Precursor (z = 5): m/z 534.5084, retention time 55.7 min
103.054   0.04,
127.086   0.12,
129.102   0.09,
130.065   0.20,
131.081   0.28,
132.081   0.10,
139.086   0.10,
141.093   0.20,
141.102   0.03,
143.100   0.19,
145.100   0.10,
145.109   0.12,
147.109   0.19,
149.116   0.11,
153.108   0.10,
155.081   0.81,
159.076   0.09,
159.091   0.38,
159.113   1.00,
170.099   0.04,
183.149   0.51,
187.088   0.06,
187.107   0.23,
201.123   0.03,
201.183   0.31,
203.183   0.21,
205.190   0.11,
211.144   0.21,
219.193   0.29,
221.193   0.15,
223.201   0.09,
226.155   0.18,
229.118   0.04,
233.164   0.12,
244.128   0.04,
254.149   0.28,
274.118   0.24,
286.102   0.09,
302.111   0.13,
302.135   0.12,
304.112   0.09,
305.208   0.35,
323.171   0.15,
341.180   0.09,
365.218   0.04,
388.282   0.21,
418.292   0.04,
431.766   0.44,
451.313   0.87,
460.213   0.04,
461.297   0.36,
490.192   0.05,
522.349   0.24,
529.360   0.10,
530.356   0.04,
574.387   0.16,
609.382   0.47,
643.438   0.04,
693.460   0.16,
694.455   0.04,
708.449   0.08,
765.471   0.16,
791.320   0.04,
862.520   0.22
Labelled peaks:
* 159.091 = Imm-W
* 159.113 = a2
* 187.107 = b2
* 244.128 = internal GVS
* 254.149 = internal PGV
* 286.102 = internal TSD-H2O
* 302.135 = b3
* 304.112 = internal TSD
* 305.208 = cleaved tag
* 341.180 = internal PGVS
* 365.218 = internal PLPG
* 431.766 = y6(2+)
* 451.313 = y1
* 490.192 = internal DWTS
* 522.349 = y2
* 609.382 = y3
* 643.438 = internal IK[iTRAQ8plex]P
* 708.449 = y4
* 765.471 = y5
* 791.320 = b7
* 862.520 = y6
Proposed sequence: SVDWTSDIFIK[iTRAQ8plex]PLPGVSAK[iTRAQ8plex]
P(correct): 0.99
PTMs: an iTRAQ 8-plex tag on K11 and an iTRAQ 8-plex tag on K19
Precursor mass error: -1.5 ppm
Order taken from the database: S1-V2, W4-D7, I8-L13

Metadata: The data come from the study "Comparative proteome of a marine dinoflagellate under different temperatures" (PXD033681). In terms of species, the sample is from Prorocentrum donghaiense. Recorded for this sample: material: cells; medium: K medium in filtered seawater (30 psu); itraq mix: 19, 22, 25 and 28 °C, two biological replicates each. The proteins underwent trypsin digestion. Instrument = Q Exactive; fragmentation = HCD.